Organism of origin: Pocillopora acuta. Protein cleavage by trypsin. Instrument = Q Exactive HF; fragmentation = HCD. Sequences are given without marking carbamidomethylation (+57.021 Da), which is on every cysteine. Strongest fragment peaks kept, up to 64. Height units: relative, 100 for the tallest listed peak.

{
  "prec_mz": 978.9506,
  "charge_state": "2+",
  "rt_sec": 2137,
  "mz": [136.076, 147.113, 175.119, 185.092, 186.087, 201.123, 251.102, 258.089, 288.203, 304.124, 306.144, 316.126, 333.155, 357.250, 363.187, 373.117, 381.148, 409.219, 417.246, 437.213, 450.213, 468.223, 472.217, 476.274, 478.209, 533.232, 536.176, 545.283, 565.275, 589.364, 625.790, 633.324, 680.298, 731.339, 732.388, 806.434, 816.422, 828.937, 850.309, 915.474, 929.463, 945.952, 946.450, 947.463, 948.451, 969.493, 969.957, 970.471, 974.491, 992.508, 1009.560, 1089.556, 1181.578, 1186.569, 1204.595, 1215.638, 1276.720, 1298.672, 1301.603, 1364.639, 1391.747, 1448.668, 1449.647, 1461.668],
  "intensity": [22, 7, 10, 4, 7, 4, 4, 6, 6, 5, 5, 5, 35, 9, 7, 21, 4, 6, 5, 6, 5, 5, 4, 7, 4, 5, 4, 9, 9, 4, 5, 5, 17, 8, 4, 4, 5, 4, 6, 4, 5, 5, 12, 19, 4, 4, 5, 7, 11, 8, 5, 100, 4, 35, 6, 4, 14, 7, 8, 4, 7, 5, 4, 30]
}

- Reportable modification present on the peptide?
  No, there is none to report.

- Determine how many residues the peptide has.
  It contains 16 residues.

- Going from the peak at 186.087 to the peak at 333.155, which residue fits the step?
  Peak-to-peak difference 147.068; matches phenylalanine (F), residue mass 147.068.

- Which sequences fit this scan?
  QGFYPCDPPYVTDELR - 90%

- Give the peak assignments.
  1089.556 → y9
1186.569 → y10-H2O
333.155 → b3
1461.668 → y12
136.076 → immonium Y
373.117 → internal-PCD
974.491 → y8-H2O
175.119 → y1
545.283 → y9²⁺
992.508 → y8
731.339 → y12²⁺
186.087 → b2
1204.595 → y10
288.203 → y2
258.089 → internal-PC
316.126 → b3-NH3
417.246 → y3
633.324 → y5
478.209 → b4-H2O
732.388 → y6
201.123 → internal-VT

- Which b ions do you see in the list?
  b2 and b3.

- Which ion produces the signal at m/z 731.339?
  The ion y12²⁺ gives the peak at m/z 731.339; it corresponds to the last 12 residues (PCDPPYVTDELR), charge 2+.

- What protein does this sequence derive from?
  Uncharacterized protein (pdam_00012808, A0A3M6T7X9, Pocillopora damicornis), residues 280 to 295.